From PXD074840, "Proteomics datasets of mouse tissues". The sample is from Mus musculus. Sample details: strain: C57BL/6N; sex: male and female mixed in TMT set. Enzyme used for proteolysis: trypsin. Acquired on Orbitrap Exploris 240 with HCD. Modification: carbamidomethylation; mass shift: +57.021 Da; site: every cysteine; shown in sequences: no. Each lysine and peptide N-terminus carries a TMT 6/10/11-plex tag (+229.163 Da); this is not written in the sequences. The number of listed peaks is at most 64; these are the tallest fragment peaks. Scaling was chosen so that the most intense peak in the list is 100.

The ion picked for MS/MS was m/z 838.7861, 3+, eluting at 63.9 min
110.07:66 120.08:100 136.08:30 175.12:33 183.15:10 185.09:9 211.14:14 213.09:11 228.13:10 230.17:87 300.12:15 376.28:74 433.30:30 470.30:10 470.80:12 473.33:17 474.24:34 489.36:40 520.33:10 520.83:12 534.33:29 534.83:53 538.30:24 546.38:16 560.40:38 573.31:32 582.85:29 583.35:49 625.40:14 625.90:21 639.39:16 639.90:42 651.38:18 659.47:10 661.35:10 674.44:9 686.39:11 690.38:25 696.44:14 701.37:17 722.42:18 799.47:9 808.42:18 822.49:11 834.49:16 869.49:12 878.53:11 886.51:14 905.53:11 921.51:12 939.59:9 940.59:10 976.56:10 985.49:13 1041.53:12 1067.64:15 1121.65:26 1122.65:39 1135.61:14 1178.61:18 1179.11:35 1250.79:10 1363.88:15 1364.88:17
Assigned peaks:
  120.08 Imm-F
  230.17 whole tag
  376.28 y1
  433.30 y2
  690.38 y10++
  808.42 b5
  473.33 a3
  546.38 y3
  1135.61 b8
  1041.53 b16++
  921.51 b6
  878.53 y6
  661.35 b4
  674.44 y4
Interpretation: GITCFLVDRDTEGFQIGK - firm, 99%
Molecular formula: C106[13C]8H182N26[15N]2O33S; Calculated mass: 2513.3354 Da; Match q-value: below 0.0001; From protein: Short/branched chain specific acyl-CoA dehydrogenase, mitochondrial (Acadsb, Q9DBL1); Protein positions: 231-248; Taxon: Mus musculus; Observed mass: 2513.336 Da